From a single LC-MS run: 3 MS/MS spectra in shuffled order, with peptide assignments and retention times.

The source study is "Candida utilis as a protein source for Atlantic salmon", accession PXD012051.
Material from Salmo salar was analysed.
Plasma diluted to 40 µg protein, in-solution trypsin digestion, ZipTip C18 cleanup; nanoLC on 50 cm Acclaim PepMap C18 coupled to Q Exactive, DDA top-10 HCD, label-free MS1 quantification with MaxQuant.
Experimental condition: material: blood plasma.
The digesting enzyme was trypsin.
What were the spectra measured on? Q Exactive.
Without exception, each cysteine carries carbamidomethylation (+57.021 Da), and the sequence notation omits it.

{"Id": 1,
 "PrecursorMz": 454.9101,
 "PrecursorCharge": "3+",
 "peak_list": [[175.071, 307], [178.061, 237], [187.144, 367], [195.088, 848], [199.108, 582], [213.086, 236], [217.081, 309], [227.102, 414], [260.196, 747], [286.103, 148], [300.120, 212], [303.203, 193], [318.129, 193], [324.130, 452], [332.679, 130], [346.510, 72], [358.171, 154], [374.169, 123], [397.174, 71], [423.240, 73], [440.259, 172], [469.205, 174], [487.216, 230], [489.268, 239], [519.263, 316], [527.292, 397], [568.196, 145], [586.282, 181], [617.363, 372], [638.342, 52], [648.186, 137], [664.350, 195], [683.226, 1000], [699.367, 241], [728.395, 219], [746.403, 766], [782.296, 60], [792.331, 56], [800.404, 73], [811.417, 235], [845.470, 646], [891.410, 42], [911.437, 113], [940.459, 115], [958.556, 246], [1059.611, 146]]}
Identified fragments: {"260.196": "y2 +LK", "489.268": "y4 +ND", "617.363": "y5 +K", "746.403": "y6 +E", "845.470": "y7 +V", "423.240": "y7++", "958.556": "y8 +L", "1059.611": "y9 +T", "638.342": "y11++ +SE", "175.071": "b2 +SS", "728.395": "y6-H2O", "286.103": "b3-H2O", "300.120": "internal SET-H2O", "318.129": "internal SET", "358.171": "internal KND", "487.216": "internal EKND"}
Leading candidate: SSETLVEKNDLK 99%
RT: 30.0 min

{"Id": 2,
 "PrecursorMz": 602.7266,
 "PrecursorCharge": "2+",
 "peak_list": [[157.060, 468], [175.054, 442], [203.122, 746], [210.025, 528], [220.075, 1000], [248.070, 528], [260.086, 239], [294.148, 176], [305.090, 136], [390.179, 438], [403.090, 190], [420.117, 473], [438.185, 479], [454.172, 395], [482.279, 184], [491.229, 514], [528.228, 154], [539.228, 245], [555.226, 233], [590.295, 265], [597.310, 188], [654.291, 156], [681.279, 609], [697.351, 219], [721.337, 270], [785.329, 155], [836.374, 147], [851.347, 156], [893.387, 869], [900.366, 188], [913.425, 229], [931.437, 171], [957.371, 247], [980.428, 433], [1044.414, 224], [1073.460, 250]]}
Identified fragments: {"294.148": "y2 +M[Oxidation]K", "454.172": "y3 +C", "555.226": "y4 +T", "654.291": "y5 +V", "785.329": "y6 +M", "900.366": "y7 +D", "957.371": "y8 +G", "1044.414": "y9 +S", "248.070": "b2 +CS", "305.090": "b3 +G", "420.117": "b4 +D", "390.179": "y3-CH4SO", "491.229": "y4-CH4SO", "590.295": "y5-CH4SO", "721.337": "y6-CH4SO", "893.387": "y8-CH4SO", "220.075": "a2", "260.086": "internal SGD"}
Leading candidate: CSGDMVTCM[Oxidation]K 98%
RT: 36.8 min

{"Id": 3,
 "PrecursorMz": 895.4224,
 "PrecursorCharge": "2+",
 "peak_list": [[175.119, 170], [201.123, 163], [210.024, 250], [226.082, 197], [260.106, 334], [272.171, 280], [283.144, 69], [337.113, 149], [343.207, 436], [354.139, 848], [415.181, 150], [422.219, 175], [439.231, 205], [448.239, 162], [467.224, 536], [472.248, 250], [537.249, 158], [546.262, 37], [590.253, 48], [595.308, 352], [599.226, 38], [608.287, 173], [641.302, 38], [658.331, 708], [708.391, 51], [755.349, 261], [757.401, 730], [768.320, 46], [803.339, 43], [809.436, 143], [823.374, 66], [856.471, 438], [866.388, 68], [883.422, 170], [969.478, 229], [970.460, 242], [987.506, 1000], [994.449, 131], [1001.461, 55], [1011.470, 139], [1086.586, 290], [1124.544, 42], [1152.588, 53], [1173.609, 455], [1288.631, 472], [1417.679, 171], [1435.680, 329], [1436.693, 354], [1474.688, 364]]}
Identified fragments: {"175.119": "y1 +R", "272.171": "y2 +P", "343.207": "y3 +A", "472.248": "y4 +E", "658.331": "y5 +W", "757.401": "y6 +V", "856.471": "y7 +V", "987.506": "y8 +M", "1086.586": "y9 +V", "1173.609": "y10 +S", "1288.631": "y11 +D", "1417.679": "y12 +E", "1474.688": "y13 +G", "803.339": "b8", "641.302": "y5-NH3", "599.226": "b6-H2O", "415.181": "internal DIGE"}
Leading candidate: SDIGEDSVMVVWEAPR 99%
RT: 104.6 min